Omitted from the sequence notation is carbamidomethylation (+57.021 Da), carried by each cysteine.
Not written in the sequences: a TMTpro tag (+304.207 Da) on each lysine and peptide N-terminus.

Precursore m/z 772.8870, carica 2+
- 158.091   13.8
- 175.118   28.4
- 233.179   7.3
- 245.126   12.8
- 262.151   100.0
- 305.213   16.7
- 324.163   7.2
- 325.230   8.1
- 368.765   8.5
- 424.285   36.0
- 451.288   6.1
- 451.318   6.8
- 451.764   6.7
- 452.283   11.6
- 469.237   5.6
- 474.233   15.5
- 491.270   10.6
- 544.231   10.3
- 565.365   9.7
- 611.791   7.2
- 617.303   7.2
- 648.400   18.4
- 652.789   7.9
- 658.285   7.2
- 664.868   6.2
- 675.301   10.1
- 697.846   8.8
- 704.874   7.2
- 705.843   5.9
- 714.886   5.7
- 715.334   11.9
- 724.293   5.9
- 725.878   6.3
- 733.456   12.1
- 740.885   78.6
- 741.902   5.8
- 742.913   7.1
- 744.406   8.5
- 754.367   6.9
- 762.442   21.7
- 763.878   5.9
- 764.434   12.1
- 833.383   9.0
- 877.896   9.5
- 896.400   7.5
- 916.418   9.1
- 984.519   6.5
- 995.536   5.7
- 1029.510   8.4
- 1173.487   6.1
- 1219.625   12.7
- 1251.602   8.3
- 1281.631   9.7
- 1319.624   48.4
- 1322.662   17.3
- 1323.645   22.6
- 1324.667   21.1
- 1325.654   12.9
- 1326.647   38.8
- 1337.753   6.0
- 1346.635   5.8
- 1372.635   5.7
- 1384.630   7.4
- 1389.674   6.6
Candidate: FLM(+15.99)GTNSPDSR
Match confidence: 99%
Chemical formula: C59[13C]7H106N16[15N]2O22S
Calculated monoisotopic mass: 1543.7625 Da
Precursor mass error: -2.0 ppm
Peaks accounted for: y1-NH3 (158.091), y1 (175.118), y2-NH3 (245.126), y2 (262.151), tag ion (305.213), a1 (424.285), b1 (452.283), y4 (474.233), y5-NH3 (544.231), b2 (565.365), b3-CH4SO (648.400), y6-NH3 (658.285), y6 (675.301), parent-CH4SO 2+ (740.885), parent-H2O 2+ (763.878), y8 (833.383), b6 (984.519), b9-CH4SO (1219.625)

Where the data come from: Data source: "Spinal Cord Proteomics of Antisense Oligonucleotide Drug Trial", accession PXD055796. Derived from Homo sapiens. Sample conditions: run type: fraction series; material: spinal cord tissue; extract: high-pH reversed-phase peptide fraction; fraction: 05. The digesting enzyme was trypsin. Recorded with HCD fragmentation (instrument: Orbitrap Astral).